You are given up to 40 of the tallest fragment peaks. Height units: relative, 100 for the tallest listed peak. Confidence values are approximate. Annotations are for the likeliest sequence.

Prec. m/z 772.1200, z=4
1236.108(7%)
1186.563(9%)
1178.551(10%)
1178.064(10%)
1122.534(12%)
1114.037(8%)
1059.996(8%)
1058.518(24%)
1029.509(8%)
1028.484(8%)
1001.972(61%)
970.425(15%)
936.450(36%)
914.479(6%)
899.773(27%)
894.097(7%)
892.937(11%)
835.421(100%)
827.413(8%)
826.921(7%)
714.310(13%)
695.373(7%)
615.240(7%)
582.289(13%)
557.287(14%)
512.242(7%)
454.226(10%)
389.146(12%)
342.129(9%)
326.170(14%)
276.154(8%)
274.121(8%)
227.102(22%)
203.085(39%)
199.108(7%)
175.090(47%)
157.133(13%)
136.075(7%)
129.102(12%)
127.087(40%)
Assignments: 835.421 = y14++; 557.287 = y14+++; 892.937 = y15++; 936.450 = y16++; 1001.972 = y17++; 1058.518 = y18++; 1122.534 = y19++; 1186.563 = y20++; 1236.108 = y21++; 899.773 = y23+++; 203.085 = b2; 274.121 = b3; 389.146 = b4; 615.240 = b6; 714.310 = b7; 970.425 = b9; 826.921 = y14-NH3++; 1114.037 = y19-NH3++; 1178.064 = y20-NH3++; 175.090 = a2; 199.108 = int PE-CO; 227.102 = int PE; 326.170 = int PEV; 342.129 = int DPE; 454.226 = int PEVQ; 582.289 = int PEVQQ
Candidates:
* AMADPEVQQIMSDPAMRLILEQMQKDP	very likely, 90%
Modified residues: none
Elemental formula: C130H217N35O43S4
Precursor mass error: -7.9 ppm
Explained intensity: 78%
Backbone bonds with an ion: 11 of 26
From protein: Stress-induced-phosphoprotein 1 (STIP1, P31948)
Protein positions: 489-515
Taxon: Homo sapiens
Precursor neutral mass: 3084.451 Da

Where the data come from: The sample is from Homo sapiens. MS2 fragmentation method: HCD.